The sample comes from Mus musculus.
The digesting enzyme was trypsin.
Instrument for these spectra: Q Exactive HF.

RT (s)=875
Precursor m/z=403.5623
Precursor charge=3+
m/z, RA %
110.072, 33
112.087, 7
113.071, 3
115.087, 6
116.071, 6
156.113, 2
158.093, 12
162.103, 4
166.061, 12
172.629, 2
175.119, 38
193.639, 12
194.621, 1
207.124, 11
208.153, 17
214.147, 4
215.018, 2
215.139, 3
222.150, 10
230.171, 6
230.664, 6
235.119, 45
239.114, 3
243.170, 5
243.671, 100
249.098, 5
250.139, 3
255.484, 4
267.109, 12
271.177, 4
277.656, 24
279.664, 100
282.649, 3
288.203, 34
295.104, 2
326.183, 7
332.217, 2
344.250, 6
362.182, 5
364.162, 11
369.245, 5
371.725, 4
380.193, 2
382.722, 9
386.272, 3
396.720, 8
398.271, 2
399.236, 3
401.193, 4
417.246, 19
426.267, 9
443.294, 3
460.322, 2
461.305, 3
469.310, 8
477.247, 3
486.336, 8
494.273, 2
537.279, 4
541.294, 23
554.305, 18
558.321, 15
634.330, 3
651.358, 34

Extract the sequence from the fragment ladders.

Precursor neutral mass is 1207.665 Da (m/z 403.5623, charge state 3+).

Starting from water plus a proton (19.018), the y series reads from the C-terminus:
y1 175.119: +156.101 = R
y2 288.203: +113.084 = L/I
y3 417.246: +129.043 = E
y4 554.305: +137.059 = H
y5 651.358: +97.053 = P
The gap from the last y ion to the whole peptide (MH+) is 557.31, which corresponds to an unread stretch

From a start of one proton (1.007), the b ions read from the N-terminal end:
b1 386.272: +385.265 = R with the terminal +229.16
b2 443.294: +57.022 = G
b3 558.321: +115.027 = D

[TMT6plex]-RGDPHELR matches; calculated mass 1207.662 Da. The steps do not tell L from I, so the letters chosen there are not shown by the ladders.

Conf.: confident
Identified fragments: 110.07 (imm H); 112.09 (imm R-NH3); 158.09 (y_1-NH3); 175.12 (y_1); 193.64 (b_1++); 207.12 (int. PH-CO); 222.15 (b_2++); 230.17 (cleaved tag); 235.12 (int. PH); 239.11 (int. HE-CO); 249.10 (int. HE-H2O); 267.11 (int. HE); 271.18 (y_2-NH3); 277.66 (y_4++); 279.66 (b_3++); 288.20 (y_2); 326.18 (y_5++); 362.18 (int. HEL-H2O); 364.16 (int. PHE); 380.19 (int. HEL); 386.27 (b_1); 396.72 (b_5++); 399.24 (y_3-H2O); 417.25 (y_3); 426.27 (b_2-NH3); 443.29 (b_2); 477.25 (int. PHEL); 537.28 (y_4-NH3); 541.29 (b_3-NH3); 554.31 (y_4); 558.32 (b_3); 634.33 (y_5-NH3); 651.36 (y_5)